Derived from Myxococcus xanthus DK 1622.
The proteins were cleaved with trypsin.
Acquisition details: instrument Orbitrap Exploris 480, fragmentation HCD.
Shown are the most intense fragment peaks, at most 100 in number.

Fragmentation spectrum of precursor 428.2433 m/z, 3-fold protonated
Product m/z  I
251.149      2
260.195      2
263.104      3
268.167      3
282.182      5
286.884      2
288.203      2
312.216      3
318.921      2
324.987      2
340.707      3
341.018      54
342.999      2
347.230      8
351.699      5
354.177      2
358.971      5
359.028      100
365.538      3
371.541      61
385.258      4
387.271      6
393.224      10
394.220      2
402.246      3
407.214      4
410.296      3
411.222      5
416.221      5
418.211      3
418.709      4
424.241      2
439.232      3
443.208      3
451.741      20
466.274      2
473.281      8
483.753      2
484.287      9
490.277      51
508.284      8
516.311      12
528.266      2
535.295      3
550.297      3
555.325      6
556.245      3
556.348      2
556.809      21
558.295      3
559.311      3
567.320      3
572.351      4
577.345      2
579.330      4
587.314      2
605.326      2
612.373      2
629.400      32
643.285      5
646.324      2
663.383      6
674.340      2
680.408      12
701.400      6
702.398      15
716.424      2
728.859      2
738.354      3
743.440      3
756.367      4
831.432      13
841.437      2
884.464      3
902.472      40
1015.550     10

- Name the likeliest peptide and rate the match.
  * GLPIAEFAHSIK: almost certain

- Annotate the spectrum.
  260.195 → y2
268.167 → b3
282.182 → internal PIA
347.230 → y3
351.699 → y6(2+)
371.541 → y10(3+)
407.214 → y7-H2O(2+)
411.222 → internal PIAE
416.221 → y7(2+)
451.741 → y8(2+)
466.274 → y4-H2O
484.287 → y4
508.284 → y9(2+)
555.325 → y5
556.809 → y10(2+)
558.295 → internal PIAEF
702.398 → y6
831.432 → y7
884.464 → y8-H2O
902.472 → y8
1015.550 → y9